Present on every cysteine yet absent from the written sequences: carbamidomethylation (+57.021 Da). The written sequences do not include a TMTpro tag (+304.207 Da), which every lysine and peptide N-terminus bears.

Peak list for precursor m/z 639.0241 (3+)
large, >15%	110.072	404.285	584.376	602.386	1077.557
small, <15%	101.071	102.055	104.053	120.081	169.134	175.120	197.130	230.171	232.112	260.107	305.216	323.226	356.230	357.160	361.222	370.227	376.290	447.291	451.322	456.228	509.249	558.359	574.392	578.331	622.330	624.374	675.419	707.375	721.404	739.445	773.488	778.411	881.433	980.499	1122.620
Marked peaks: y(1) +R = 175.12 | y(4) +GNY = 509.25 | y(5) +L = 622.33 | y(6) +V = 721.40 | y(7) +C = 881.43 | y(8) +V = 980.50 | y(9) +P = 1077.56 | b(1) +V = 404.29 | b(3) +PT = 602.39 | b(4) +H = 739.45 | b(4)++ = 370.23 | b(3)-H2O = 584.38 | b(4)-H2O++ = 361.22 | a(1) = 376.29 | a(3) = 574.39 | internal VP-CO = 169.13 | internal VP = 197.13 | internal VC-CO = 232.11 | internal VC = 260.11 | internal PVC = 357.16 | internal VPVC = 456.23 | H immonium = 110.07 | tag ion = 305.22
Candidate peptides:
1. VPTHVPVCVLGNYR: confident
Modifications: only the fixed ones
Formula: C80[13C]7H140N22[15N]2O22S
Mass error: +1.8 ppm
Source protein: Rab-like protein 6 (Rabl6, Q5U3K5)
Protein positions: 165-178
Protein's organism: Mus musculus
Order not fixed by the main ion series: P2-T3, G11-Y13

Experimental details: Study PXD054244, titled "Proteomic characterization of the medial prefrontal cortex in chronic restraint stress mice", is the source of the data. The sample is from Mus musculus. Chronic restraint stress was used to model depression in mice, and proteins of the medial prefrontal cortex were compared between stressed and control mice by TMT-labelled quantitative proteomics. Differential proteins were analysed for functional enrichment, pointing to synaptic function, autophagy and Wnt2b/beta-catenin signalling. Peptides were generated by digestion with trypsin. Run on Orbitrap Fusion Lumos.